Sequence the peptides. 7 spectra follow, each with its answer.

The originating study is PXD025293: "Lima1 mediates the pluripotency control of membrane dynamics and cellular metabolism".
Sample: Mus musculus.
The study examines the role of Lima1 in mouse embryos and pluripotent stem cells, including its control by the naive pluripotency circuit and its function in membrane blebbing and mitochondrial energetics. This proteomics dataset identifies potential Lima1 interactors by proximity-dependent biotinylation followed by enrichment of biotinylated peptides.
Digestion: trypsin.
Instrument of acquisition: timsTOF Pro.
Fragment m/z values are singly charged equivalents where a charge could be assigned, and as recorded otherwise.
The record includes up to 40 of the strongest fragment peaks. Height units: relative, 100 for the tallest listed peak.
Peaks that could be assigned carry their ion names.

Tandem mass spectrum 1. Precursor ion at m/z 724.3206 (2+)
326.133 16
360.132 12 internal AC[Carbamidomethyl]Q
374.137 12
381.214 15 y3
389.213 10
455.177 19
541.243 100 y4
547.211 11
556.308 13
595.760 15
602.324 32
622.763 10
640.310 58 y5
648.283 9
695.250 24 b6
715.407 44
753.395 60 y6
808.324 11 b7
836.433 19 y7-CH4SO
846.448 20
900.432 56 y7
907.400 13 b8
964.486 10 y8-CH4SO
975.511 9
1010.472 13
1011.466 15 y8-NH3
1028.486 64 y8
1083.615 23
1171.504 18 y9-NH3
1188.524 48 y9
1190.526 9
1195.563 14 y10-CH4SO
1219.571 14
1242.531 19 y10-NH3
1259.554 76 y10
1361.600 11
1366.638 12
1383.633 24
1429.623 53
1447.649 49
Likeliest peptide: STAC[Carbamidomethyl]QM[Oxidation]LVC[Carbamidomethyl]YAK
Assignment confidence: confident
Also possible: -
Theoretical neutral mass: 1446.6305 Da | Species: Mus musculus

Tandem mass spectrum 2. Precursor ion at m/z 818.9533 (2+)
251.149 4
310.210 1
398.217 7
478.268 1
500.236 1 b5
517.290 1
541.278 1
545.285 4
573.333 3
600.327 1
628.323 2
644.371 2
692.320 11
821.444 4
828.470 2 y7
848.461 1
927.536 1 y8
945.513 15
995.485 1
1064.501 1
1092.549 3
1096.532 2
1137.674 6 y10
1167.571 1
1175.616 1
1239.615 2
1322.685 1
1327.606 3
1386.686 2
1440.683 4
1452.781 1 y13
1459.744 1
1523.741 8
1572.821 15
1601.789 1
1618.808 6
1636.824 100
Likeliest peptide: LAGEEPLVNFHLGLK
Assignment confidence: probable
Also possible: -
Theoretical neutral mass: 1635.8984 Da | Species: Mus musculus

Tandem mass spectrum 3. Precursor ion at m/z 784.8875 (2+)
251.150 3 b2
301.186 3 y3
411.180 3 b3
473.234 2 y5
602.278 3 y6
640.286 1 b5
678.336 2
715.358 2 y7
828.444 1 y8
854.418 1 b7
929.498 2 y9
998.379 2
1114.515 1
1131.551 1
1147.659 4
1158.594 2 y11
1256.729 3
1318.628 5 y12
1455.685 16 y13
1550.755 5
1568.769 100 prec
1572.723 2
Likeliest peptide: IHC[Carbamidomethyl]TQTLLEGDGPK
Assignment confidence: confident
Also possible: -
Theoretical neutral mass: 1567.7664 Da | Species: Mus musculus

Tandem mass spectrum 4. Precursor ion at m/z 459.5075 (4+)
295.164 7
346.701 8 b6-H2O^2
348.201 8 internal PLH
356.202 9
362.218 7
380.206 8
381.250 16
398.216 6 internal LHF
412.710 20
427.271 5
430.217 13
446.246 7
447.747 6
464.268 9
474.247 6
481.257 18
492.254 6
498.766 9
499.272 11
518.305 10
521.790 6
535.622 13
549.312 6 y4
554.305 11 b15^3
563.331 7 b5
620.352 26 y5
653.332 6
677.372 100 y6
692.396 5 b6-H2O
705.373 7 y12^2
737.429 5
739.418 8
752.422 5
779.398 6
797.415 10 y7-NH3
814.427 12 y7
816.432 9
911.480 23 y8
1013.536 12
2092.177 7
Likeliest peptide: KSPLHFLTPHGAFQVR
Assignment confidence: confident
Also possible: -
Theoretical neutral mass: 1834.0002 Da | Species: Mus musculus

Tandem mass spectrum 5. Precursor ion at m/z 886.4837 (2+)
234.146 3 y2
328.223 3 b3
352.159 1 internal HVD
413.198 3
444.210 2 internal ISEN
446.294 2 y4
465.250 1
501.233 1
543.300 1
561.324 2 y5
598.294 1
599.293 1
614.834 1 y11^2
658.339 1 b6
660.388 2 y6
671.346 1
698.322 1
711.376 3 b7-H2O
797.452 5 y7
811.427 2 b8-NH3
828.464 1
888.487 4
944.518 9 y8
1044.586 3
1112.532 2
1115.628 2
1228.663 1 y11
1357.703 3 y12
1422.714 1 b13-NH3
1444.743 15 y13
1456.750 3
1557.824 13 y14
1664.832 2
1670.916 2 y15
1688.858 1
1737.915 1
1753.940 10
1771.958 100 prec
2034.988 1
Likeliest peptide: TLISENAVFHVDLVSK
Assignment confidence: confident
Also possible: -
Theoretical neutral mass: 1770.9516 Da | Species: Mus musculus

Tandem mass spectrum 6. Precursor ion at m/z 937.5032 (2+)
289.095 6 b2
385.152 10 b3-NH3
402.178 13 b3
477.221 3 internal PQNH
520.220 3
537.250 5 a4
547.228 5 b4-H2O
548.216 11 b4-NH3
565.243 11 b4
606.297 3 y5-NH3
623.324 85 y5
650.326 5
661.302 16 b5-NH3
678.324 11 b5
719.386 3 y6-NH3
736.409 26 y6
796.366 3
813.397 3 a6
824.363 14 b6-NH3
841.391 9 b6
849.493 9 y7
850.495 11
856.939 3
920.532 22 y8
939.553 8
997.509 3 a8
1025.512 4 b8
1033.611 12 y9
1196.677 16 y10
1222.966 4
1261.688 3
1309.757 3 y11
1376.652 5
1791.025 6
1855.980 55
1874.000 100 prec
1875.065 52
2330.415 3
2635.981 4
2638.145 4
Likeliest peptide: QC[Carbamidomethyl]LYLYLALLPQNHK
Assignment confidence: confident
Also possible: -
Theoretical neutral mass: 1872.9920 Da | Species: Mus musculus

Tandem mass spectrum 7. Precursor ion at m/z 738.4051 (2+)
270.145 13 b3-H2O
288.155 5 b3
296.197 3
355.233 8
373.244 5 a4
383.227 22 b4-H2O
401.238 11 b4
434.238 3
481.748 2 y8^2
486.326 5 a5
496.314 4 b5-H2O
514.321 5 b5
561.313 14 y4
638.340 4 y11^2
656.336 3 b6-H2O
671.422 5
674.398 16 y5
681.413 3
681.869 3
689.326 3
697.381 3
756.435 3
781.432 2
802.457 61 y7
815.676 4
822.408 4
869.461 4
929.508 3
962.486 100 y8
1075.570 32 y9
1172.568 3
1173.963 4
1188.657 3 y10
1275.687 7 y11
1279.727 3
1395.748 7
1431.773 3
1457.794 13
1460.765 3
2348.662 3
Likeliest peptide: SLSLIC[Carbamidomethyl]GALSWLR
Assignment confidence: confident
Also possible: -
Theoretical neutral mass: 1474.7966 Da | Species: Mus musculus